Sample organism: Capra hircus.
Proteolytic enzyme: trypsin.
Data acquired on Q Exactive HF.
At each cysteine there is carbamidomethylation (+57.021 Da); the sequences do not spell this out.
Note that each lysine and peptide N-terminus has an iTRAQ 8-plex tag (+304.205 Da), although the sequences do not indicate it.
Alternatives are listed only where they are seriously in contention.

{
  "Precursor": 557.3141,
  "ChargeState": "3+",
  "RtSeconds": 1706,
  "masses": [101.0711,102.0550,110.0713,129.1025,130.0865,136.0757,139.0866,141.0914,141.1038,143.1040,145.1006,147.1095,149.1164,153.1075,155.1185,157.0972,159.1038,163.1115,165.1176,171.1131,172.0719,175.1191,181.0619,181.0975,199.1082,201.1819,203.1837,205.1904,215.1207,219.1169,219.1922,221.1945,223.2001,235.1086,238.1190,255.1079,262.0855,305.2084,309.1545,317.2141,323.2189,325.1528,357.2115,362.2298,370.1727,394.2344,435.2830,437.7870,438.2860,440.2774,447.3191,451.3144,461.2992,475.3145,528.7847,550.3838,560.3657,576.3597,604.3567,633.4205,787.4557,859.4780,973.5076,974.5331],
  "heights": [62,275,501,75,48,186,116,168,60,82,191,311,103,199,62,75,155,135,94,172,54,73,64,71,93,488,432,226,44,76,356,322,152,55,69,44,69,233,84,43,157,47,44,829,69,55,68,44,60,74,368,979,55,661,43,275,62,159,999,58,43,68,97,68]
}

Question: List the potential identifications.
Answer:
#1 GIEPTGNM[Oxidation]VK [0.99]

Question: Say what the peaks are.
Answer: 102.06 [immonium E] | 305.21 [tag ion] | 362.23 [b1] | 447.32 [a2] | 451.31 [y1] | 475.31 [b2] | 550.38 [y2] | 576.36 [a3] | 604.36 [b3] | 633.42 [y3-CH4SO] | 859.48 [b6] | 973.51 [b7]